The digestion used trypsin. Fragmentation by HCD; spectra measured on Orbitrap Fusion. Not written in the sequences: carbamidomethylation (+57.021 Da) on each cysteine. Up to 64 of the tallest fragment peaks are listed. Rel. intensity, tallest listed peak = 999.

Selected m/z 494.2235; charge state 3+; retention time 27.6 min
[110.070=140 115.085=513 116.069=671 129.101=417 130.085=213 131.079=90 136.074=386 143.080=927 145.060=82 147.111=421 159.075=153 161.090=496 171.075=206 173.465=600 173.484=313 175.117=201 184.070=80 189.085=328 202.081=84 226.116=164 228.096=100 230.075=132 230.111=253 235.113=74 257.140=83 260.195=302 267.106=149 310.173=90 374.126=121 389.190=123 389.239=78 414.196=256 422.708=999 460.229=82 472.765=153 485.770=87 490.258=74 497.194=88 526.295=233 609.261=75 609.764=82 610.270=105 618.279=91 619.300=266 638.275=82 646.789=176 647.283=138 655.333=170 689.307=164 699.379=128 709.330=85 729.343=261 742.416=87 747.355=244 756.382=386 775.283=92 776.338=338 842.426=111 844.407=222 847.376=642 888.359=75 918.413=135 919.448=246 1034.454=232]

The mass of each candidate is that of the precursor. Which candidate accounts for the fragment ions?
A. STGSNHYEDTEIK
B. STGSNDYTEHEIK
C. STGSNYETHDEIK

Choice B (STGSNDYTEHEIK). Totals of matched b and y ions: 6 for A, 11 for B and 6 for C.

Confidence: 0.99
Labelled peaks:
m/z 110.070: H immonium
m/z 129.101: y1-H2O
m/z 130.085: y1-NH3
m/z 136.074: Y immonium
m/z 147.111: y1
m/z 161.090: a2
m/z 171.075: b2-H2O
m/z 189.085: b2
m/z 228.096: b3-H2O
m/z 260.195: y2
m/z 374.126: GSND internal
m/z 389.239: y3
m/z 460.229: y7++
m/z 497.194: TEHE internal
m/z 526.295: y4
m/z 609.261: y10-H2O++
m/z 609.764: y10-NH3++
m/z 610.270: y10-NH3++ isotope
m/z 618.279: y10++
m/z 638.275: y11-NH3++
m/z 646.789: y11++
m/z 655.333: y5
m/z 756.382: y6
m/z 919.448: y7
m/z 1034.454: y8